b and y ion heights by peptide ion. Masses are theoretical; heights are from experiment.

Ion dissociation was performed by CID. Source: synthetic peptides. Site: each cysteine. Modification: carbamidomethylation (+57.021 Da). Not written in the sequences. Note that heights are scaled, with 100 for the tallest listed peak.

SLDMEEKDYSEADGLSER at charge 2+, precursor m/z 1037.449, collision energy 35
304.162 [1] y2+; 316.150 [5] b3+; 391.194 [10] y3+; 447.191 [2] b4+; 482.223 [1] y9++
504.278 [4] y4+; 556.234 [3] b9++; 561.299 [100] y5+; 576.233 [5] b5+; 599.750 [1] b10++
621.268 [1] y11++; 676.326 [18] y6+; 685.315 [3] y12++; 699.790 [1] b12++; 705.276 [10] b6+
747.363 [38] y7+; 749.836 [9] y13++; 814.358 [3] y14++; 833.371 [8] b7+; 842.356 [1] b15++
876.406 [23] y8+; 879.878 [61] y15++; 937.391 [29] y16++; 948.398 [45] b8+; 950.394 [3] b17++
963.438 [52] y9+; 993.933 [4] y17++; 1111.461 [18] b9+; 1126.501 [83] y10+; 1198.493 [13] b10+
1241.528 [97] y11+; 1327.536 [12] b11+; 1369.623 [47] y12+; 1398.573 [5] b12+; 1498.666 [32] y13+
1513.600 [66] b13+; 1570.621 [2] b14+; 1627.708 [11] y14+; 1683.705 [8] b15+; 1770.737 [1] b16+
1873.776 [1] y16+

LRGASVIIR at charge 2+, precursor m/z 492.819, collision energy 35
175.119 [30] y1+; 243.145 [1] b5++; 270.192 [17] b2+; 288.203 [3] y2+; 294.197 [1] y5++
327.214 [1] b3+; 349.221 [2] b7++; 398.251 [2] b4+; 401.287 [5] y3+; 405.763 [1] b8++
436.277 [8] y8++; 500.355 [4] y4+; 584.352 [17] b6+; 587.388 [9] y5+; 658.425 [6] y6+
697.436 [57] b7+; 715.446 [100] y7+; 810.520 [47] b8+

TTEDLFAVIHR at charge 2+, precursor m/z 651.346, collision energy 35
203.103 [4] b2+; 298.187 [1] y5++; 312.178 [22] y2+; 332.145 [2] b3+; 371.722 [1] y6++
425.262 [57] y3+; 428.264 [2] y7++; 447.172 [14] b4+; 485.777 [7] y8++; 524.330 [51] y4+
550.298 [31] y9++; 560.256 [10] b5+; 564.290 [2] b10++; 595.367 [80] y5+; 600.822 [13] y10++
707.325 [6] b6+; 742.436 [100] y6+; 778.362 [9] b7+; 855.520 [26] y7+; 877.430 [9] b8+
970.547 [22] y8+; 990.514 [4] b9+; 1099.589 [21] y9+; 1127.573 [13] b10+; 1200.637 [1] y10+

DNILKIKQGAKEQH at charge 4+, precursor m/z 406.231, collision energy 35
156.077 [4] y1+; 207.093 [1] y3++; 230.077 [11] b2+; 266.468 [1] y7+++; 271.140 [1] y4++
275.845 [1] b7+++; 284.135 [1] y2+; 292.674 [1] b5++; 309.167 [2] y8+++; 318.531 [1] b8+++
335.169 [2] y6++; 337.538 [1] b9+++; 343.161 [3] b3+; 346.861 [16] y9+++; 349.216 [2] b6++
361.217 [1] b10+++; 389.560 [8] y10+++; 399.199 [2] y7++; 413.178 [1] y3+; 413.263 [1] b7++
427.254 [69] y11+++; 446.930 [3] b12+++; 456.245 [1] b4+; 463.246 [4] y8++; 464.949 [100] y12+++
477.293 [1] b8++; 489.616 [3] b13+++; 502.963 [11] y13+++; 505.803 [1] b9++; 519.788 [11] y9++
541.273 [2] y4+; 541.322 [2] b10++; 583.836 [5] y10++; 584.340 [4] b5+; 605.369 [1] b11++
612.310 [1] y5+; 640.378 [3] y11++; 669.331 [1] y6+; 669.891 [1] b12++; 696.920 [1] y12++
697.424 [1] b6+; 797.390 [1] y7+; 825.519 [1] b7+; 925.485 [1] y8+; 1038.569 [1] y9+

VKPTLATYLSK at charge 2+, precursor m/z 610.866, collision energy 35
228.171 [12] b2+; 234.145 [1] y2+; 270.181 [1] b5++; 306.174 [1] y5++; 325.223 [1] b3+
347.229 [1] y3+; 356.224 [1] b7++; 398.234 [1] y7++; 426.271 [1] b4+; 448.758 [1] y8++
494.297 [1] b9++; 497.284 [27] y9++; 510.292 [1] y4+; 539.355 [2] b5+; 561.332 [3] y10++
682.377 [3] y6+; 711.440 [1] b7+; 795.461 [2] y7+; 874.503 [1] b8+; 896.509 [1] y8+
987.587 [1] b9+; 993.562 [100] y9+; 1074.619 [1] b10+; 1121.656 [1] y10+

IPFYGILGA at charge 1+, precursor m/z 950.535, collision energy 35
358.213 [1] b3+; 373.245 [1] y4+; 430.266 [1] y5+; 521.276 [5] b4+; 578.297 [50] b5+
593.329 [6] y6+; 691.381 [100] b6+; 740.398 [2] y7+; 804.465 [46] b7+; 837.451 [9] y8+
861.487 [14] b8+

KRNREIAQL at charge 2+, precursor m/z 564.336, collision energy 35
260.160 [4] y2+; 278.177 [2] b4++; 285.203 [6] b2+; 331.198 [4] y3+; 342.699 [30] b5++
365.216 [1] y6++; 399.241 [11] b6++; 399.246 [11] b3+; 434.759 [21] b7++; 444.282 [6] y4+
498.789 [100] b8++; 500.288 [41] y8++; 573.324 [2] y5+; 684.390 [3] b5+; 729.425 [8] y6+
843.468 [24] y7+; 868.511 [2] b7+; 996.570 [1] b8+; 999.569 [1] y8+

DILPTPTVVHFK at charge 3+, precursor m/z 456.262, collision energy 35
147.113 [1] y1+; 216.124 [1] y3++; 229.118 [18] b2+; 294.181 [1] y2+; 315.192 [1] y5++
342.202 [11] b3+; 414.242 [1] y7++; 431.240 [1] y3+; 439.255 [7] b4+; 464.766 [1] y8++
513.293 [64] y9++; 530.309 [1] y4+; 537.303 [1] b10++; 569.835 [100] y10++; 610.837 [1] b11++
626.377 [1] y11++; 629.377 [1] y5+; 637.356 [1] b6+; 730.425 [1] y6+; 738.403 [1] b7+
827.477 [1] y7+; 837.472 [1] b8+; 928.525 [1] y8+; 1138.662 [1] y10+

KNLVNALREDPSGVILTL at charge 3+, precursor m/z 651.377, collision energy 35
228.152 [1] b4++; 233.150 [8] y2+; 243.145 [2] b2+; 285.174 [1] b5++; 320.692 [1] b6++
346.234 [3] y3+; 356.229 [1] b3+; 377.235 [1] b7++; 455.285 [1] b8++; 455.298 [1] b4+
459.318 [5] y4+; 558.386 [1] y5+; 569.341 [2] b5+; 577.320 [9] b10++; 600.335 [1] y11++
615.408 [1] y6+; 625.846 [1] b11++; 640.378 [5] b6+; 656.877 [1] y12++; 669.362 [2] b12++
692.396 [1] y13++; 697.873 [4] b13++; 702.440 [1] y7+; 747.407 [42] b14++; 749.417 [2] y14++
753.462 [1] b7+; 799.492 [1] y8+; 803.949 [58] b15++; 855.493 [2] y16++; 860.491 [100] b16++
909.563 [1] b8+; 911.015 [49] b17++; 912.515 [8] y17++; 914.519 [1] y9+; 1038.605 [1] b9+
1043.562 [1] y10+; 1153.632 [1] b10+; 1199.663 [1] y11+; 1250.685 [1] b11+; 1312.747 [1] y12+
1337.717 [1] b12+; 1383.784 [1] y13+; 1394.739 [1] b13+

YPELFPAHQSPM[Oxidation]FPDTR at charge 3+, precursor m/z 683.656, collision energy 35
196.100 [1] y3++; 261.123 [6] b2+; 276.167 [39] y2+; 318.161 [1] y5++; 390.166 [7] b3+
391.194 [2] y3+; 440.205 [10] y7++; 478.237 [3] b8++; 483.721 [2] y8++; 488.246 [7] y4+
503.250 [9] b4+; 542.267 [12] b9++; 547.750 [2] y9++; 585.783 [14] b10++; 616.280 [7] y10++
634.309 [5] b11++; 635.315 [9] y5+; 650.318 [13] b5+; 700.325 [32] y12++; 707.827 [6] b12++
747.371 [1] b6+; 773.859 [39] y13++; 781.361 [10] b13++; 782.350 [3] y6+; 818.408 [7] b7+
829.887 [3] b14++; 830.401 [18] y14++; 879.403 [18] y7+; 887.401 [100] b15++; 894.922 [35] y15++
937.925 [3] b16++; 943.449 [8] y16++; 955.467 [5] b8+; 966.435 [8] y8+; 1083.526 [2] b9+
1094.494 [2] y9+; 1170.558 [6] b10+; 1231.552 [1] y10+; 1302.590 [1] y11+; 1399.642 [1] y12+
1414.646 [1] b12+